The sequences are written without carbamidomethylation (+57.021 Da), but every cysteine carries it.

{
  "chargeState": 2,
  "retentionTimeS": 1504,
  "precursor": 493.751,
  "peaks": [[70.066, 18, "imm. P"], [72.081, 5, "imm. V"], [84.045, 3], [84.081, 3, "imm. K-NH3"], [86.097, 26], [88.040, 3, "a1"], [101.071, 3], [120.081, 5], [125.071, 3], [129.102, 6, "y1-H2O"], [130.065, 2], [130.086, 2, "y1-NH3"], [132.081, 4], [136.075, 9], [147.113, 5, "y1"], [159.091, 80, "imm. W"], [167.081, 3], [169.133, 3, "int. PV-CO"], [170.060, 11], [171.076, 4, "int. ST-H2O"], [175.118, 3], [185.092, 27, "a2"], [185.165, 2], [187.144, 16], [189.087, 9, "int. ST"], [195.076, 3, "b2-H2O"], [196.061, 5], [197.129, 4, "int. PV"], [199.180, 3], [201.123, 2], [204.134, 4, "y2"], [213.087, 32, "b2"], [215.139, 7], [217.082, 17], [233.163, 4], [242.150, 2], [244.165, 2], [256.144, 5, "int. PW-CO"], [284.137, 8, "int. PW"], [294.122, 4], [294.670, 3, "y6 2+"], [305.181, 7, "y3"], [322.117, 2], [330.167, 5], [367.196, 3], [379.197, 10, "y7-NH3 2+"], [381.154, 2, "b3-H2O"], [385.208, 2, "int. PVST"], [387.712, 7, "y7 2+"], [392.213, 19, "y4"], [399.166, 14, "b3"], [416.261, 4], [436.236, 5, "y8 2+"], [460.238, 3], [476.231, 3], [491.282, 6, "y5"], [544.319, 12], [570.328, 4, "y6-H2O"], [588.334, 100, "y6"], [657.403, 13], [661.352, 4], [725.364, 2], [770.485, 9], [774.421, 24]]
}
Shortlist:
* DPWPVSTGK, probability 99%
Modifications: none
Elemental formula: C45H67N11O14
Monoisotopic mass: 985.4869 Da
Share of listed intensity explained: 65%
Protein match: Protein transport protein SEC23 (NEZAVI_LOCUS3191, A0A9P0E633)
Protein positions: 255-263
Neutral mass: 985.487 Da

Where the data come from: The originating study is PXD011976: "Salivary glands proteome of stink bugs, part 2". Biological source: Nezara viridula. Salivary glands from four mature females dissected, crushed and sonicated in extraction buffer; reduced, alkylated, cleaned up with a 2D Clean-Up Kit, digested in solution with trypsin; LC-MS/MS on Q Exactive Plus, positive ion mode. Recorded for this sample: material: salivary glands; sex and stage: mature female; extract: soluble protein extract, trypsin digest. Cleaved with trypsin. Spectra were acquired on Q Exactive Plus.